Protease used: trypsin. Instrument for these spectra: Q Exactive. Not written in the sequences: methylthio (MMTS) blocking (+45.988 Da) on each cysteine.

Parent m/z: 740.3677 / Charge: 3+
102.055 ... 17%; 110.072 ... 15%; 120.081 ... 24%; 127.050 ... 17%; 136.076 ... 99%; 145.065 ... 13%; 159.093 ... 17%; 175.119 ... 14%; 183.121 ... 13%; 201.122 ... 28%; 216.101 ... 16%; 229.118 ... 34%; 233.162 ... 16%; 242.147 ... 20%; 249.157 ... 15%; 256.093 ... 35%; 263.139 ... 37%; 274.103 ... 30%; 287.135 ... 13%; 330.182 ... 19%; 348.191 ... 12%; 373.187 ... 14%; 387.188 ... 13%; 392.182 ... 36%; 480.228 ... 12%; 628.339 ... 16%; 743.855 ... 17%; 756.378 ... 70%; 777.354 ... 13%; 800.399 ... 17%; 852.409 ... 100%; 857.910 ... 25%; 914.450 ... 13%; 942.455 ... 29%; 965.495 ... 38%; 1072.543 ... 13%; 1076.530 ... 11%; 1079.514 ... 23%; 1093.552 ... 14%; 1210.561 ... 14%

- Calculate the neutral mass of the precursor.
  2218.081 Da, from (m/z − 1.00728) × 3.

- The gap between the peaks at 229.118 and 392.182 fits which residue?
  The interval measures 163.064 and matches tyrosine (Y), residue mass 163.063.

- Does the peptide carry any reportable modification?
  Modifications to report: none.

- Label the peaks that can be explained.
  {"136.076": "imm Y", "756.378": "y6", "392.182": "b3", "229.118": "b2", "942.455": "y7", "201.122": "a2", "857.910": "y13²⁺", "120.081": "imm F", "1079.514": "y8", "102.055": "imm E", "159.093": "imm W", "743.855": "y11²⁺", "800.399": "y12²⁺", "110.072": "imm H", "1210.561": "y9", "175.119": "y1", "287.135": "y2-NH3", "914.450": "y14²⁺"}

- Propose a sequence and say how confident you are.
  LDYLDLYLMHWPHAFER, 0.90
Another precursor seems to contribute: GSELQLPFQACLK [z=2] - b3 274.103, b4 387.188, y4 480.228, y7 852.409, y8 965.495, y9 1093.552